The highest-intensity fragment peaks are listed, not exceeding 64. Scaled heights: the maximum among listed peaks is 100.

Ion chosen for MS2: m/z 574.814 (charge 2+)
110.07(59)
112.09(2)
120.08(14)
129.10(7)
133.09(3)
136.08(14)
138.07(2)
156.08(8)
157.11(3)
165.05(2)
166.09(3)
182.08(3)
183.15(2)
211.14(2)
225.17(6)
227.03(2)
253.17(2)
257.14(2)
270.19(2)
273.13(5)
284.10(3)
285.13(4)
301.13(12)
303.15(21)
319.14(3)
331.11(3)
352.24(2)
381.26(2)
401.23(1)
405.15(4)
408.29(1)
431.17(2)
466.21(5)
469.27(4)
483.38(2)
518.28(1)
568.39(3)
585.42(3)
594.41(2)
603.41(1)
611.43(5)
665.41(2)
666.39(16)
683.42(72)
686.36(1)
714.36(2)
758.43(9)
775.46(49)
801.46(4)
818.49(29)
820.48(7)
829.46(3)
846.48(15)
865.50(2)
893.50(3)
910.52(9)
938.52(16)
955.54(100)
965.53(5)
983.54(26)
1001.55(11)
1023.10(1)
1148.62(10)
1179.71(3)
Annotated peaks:
166.09: y1
303.15: y2
466.21: y3
270.19: b2
568.39: b5
683.42: b6
846.48: b7
983.54: b8
285.13: y2-H2O
253.17: b2-NH3
381.26: b3-NH3
665.41: b6-H2O
666.39: b6-NH3
829.46: b7-NH3
965.53: b8-H2O
818.49: a7
955.54: a8
1148.62: parent
273.13: YH-CO internal
301.13: YH internal
110.07: immonium H
112.09: immonium R-NH3
120.08: immonium F
136.08: immonium Y
Top candidate: RIKLGDYHF
Posterior probability: 99%
Calculated monoisotopic mass: 1147.6138 Da
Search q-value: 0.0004
Residues whose order the peaks leave open: R1-I2, K3-G5

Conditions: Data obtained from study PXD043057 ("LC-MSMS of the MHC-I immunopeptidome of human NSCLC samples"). Source organism: Homo sapiens. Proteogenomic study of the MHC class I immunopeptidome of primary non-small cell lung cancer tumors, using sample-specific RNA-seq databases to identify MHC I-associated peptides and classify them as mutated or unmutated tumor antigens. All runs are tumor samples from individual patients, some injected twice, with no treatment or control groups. No protease step here; the peptides were measured undigested. What were the spectra measured on? orbitrap.